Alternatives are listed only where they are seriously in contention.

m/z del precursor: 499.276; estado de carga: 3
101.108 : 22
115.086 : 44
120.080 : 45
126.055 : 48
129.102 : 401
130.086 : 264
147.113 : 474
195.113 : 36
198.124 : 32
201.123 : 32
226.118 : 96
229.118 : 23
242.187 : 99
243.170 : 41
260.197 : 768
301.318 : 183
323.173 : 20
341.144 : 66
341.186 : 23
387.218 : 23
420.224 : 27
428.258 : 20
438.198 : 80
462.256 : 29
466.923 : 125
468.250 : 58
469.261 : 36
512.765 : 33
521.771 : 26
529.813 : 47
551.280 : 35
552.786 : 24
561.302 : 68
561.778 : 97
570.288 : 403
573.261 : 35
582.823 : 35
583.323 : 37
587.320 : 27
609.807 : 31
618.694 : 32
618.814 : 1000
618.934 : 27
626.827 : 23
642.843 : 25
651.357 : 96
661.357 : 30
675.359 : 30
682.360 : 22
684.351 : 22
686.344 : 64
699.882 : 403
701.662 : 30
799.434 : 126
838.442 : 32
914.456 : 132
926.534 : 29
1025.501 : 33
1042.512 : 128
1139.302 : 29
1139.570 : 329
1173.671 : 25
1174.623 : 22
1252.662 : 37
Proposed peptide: PPQDILRDVSDLK
Confidence in the match: 99%
Calculated mass: 1494.8042 Da; Backbone bonds with an ion: 10 of 12; Neutral mass: 1494.806 Da; Residues the ladder does not order: L6-D8
Labelled peaks: y1 at 147.11, y2 at 260.20, y4 at 462.26, y9 2+ at 529.81, y10 2+ at 587.32, y11 2+ at 651.36, y12 2+ at 699.88, y12 3+ at 466.92, b2 at 195.11, b3 at 323.17, b4 at 438.20, b5 at 551.28, b8 2+ at 468.25, b10 2+ at 561.30, b11 2+ at 618.81, b12 2+ at 675.36, y1-H2O at 129.10, y1-NH3 at 130.09, y2-H2O at 242.19, y2-NH3 at 243.17, y11-NH3 2+ at 642.84, b10-NH3 2+ at 552.79, b11-H2O 2+ at 609.81, internal-PQ-CO at 198.12, internal-DI-CO at 201.12, internal-PQ at 226.12, internal-DI at 229.12, internal-PQD at 341.14, imm(K) at 101.11

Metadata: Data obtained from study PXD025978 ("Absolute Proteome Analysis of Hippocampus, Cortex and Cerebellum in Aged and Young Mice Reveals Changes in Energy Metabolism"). The biological source of the sample is Mus musculus. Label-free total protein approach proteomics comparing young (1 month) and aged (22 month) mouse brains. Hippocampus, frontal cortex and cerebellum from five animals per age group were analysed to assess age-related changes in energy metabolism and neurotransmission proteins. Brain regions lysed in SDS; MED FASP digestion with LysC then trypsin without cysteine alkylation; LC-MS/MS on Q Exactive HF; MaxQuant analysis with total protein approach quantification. Conditions of this sample: strain: C57BL/10J; extract: SDS lysate, MED FASP LysC and trypsin digest. The digesting enzyme was trypsin. The spectra come from Q Exactive HF, and fragmentation was by HCD.